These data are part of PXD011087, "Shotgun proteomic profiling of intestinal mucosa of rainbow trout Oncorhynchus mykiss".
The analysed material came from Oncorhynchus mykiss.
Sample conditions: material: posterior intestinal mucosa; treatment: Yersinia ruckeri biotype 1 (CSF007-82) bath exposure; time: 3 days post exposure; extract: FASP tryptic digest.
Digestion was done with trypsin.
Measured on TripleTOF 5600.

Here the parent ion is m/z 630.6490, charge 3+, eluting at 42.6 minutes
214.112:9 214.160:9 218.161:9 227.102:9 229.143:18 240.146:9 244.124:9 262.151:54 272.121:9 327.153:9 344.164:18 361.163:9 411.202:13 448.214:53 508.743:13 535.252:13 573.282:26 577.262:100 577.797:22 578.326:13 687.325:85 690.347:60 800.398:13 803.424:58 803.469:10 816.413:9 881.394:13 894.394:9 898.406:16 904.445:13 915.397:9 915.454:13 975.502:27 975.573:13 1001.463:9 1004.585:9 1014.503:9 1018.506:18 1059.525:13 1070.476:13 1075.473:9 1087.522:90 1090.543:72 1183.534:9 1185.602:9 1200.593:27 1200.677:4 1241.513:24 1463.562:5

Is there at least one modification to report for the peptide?
No modification to report.

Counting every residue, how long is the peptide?
Residue count: 17.

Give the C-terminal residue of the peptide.
R, that is, arginine.

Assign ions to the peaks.
m/z 240.146: b2-18
m/z 262.151: y2
m/z 344.164: b6^2+
m/z 448.214: y4
m/z 508.743: b9^2+
m/z 535.252: b10-18^2+
m/z 573.282: b5
m/z 577.262: y5
m/z 687.325: b6
m/z 690.347: y6
m/z 800.398: b7
m/z 803.424: y7
m/z 898.406: b8-17
m/z 975.502: y9
m/z 1059.525: a10
m/z 1070.476: b10-17
m/z 1087.522: b10
m/z 1090.543: y10
m/z 1185.602: y11-18
m/z 1200.593: b11

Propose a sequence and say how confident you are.
RTNSNNIDTALIEGESR, confident

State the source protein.
Plastin 1 (LOC110528871, A0A8K9VAQ3), residues 404 to 420 (other genes whose proteins hold it: 8).

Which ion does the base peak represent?
The signal at m/z 577.262 is annotated y5: the last 5 residues (EGESR), charge 1+.

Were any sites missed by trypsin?
Missed cleavages: 1; C-terminal to R1.

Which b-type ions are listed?
b5, b6, b7, b9, b10 and b11.